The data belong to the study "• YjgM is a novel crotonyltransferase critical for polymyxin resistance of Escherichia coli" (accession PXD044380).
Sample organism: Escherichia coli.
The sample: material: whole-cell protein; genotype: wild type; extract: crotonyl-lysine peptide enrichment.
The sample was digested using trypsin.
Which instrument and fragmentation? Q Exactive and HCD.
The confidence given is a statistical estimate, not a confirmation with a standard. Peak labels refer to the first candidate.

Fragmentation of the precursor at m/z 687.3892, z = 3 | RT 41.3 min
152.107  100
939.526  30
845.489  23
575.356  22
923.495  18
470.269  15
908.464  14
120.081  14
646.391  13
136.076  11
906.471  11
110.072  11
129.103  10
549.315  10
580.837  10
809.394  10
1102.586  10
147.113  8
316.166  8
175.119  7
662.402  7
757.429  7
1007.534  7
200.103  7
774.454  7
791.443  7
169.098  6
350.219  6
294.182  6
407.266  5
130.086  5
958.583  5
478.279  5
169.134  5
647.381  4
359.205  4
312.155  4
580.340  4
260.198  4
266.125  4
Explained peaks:
mz,ion
110.072,immonium H
120.081,immonium F
129.103,y1-18
130.086,y1-17
147.113,y1
260.198,y2
316.166,PAF internal
350.219,b3
407.266,y3
478.279,b4
549.315,b5
575.356,y5
646.391,y6
662.402,b6
757.429,y7-17
774.454,y7
791.443,b7
845.489,y8
906.471,b8
958.583,y9
1102.586,b9
Matches:
1) VIHQALEDK[Crotonyl]IAQAPAFLK | secure, 99%
Modified residues: crotonylation on K9
Chemical formula: C96H154N24O26
Error: -0.4 ppm
Bonds covered: 14 of 17
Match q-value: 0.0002